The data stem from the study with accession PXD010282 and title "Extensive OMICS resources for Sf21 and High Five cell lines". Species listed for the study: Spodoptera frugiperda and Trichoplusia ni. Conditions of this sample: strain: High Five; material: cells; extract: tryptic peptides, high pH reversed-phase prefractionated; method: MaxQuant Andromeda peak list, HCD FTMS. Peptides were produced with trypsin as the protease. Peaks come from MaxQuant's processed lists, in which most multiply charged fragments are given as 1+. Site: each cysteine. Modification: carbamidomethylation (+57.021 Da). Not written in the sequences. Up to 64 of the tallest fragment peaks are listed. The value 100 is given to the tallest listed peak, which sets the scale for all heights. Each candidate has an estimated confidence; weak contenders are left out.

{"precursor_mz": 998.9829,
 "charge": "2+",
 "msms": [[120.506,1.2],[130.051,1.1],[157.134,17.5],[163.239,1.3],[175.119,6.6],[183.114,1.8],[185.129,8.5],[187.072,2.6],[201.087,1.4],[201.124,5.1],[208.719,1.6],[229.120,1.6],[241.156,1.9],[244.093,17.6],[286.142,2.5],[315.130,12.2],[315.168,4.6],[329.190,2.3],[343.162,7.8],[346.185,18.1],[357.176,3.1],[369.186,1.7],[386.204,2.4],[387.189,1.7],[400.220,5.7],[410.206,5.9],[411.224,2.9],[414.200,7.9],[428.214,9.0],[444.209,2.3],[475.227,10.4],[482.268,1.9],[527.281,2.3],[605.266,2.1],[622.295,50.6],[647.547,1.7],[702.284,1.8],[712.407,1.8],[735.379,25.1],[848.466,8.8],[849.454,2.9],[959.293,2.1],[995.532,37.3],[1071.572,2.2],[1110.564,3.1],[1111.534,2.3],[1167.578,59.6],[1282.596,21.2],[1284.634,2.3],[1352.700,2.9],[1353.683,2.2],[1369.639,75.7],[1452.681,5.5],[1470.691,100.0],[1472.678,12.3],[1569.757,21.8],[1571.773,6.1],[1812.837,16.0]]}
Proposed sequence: AIGGEVTSDGDFLIFEGNR (prob. 99%)
Formula: C87H133N23O31
Precursor error: -1.3 ppm
Explained intensity: 86%
Bonds covered: 14 of 18
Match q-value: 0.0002
Observed mass: 1995.951 Da
Assigned peaks:
- y1, 175.12
- y3, 346.19
- y4, 475.23
- y5, 622.30
- y6, 735.38
- y7, 848.47
- y8, 995.53
- y9, 1110.56
- y10, 1167.58
- y11, 1282.60
- y12, 1369.64
- y13, 1470.69
- y14, 1569.76
- y17, 1812.84
- b2, 185.13
- b5, 428.21
- b6, 527.28
- y5-NH3, 605.27
- y13-H2O, 1452.68
- b5-H2O, 410.21
- a2, 157.13
- a5, 400.22
- internal VT-H2O, 183.11
- internal GE, 187.07
- internal VT, 201.12
- internal EV, 229.12
- internal GGE, 244.09
- internal GEV, 286.14
- internal GGEV, 343.16
- internal IGGE, 357.18
- internal GEVT, 387.19